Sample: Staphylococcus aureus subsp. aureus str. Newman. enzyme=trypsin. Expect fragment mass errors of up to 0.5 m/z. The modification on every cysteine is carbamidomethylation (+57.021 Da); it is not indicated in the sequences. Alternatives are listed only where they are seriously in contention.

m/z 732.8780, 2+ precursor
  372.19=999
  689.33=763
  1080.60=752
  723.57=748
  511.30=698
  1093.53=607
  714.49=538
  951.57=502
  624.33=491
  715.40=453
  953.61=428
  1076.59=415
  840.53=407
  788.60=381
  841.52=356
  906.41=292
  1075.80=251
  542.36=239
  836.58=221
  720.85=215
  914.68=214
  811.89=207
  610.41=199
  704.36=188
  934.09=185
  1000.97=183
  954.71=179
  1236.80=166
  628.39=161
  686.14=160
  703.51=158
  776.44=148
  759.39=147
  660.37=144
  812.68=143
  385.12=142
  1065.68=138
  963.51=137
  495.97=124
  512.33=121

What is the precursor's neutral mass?
Neutral mass: 1463.741 Da; formula: (m/z − 1.00728) × 2.

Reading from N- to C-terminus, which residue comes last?
Lysine, written K.

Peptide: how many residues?
Number of residues: 14.

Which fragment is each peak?
372.19 is y4; 385.12 is b4; 542.36 is y6; 660.37 is b6-NH3; 689.33 is y7; 723.57 is prec-H2O++; 759.39 is b7-NH3; 776.44 is b7; 788.60 is y8; 906.41 is b8-NH3; 951.57 is y9; 963.51 is b9-NH3; 1080.60 is y10; 1093.53 is b10; 1236.80 is y12

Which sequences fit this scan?
NNGVEYVFGIPGAK
Conf.: 0.99
Not ruled out: n/a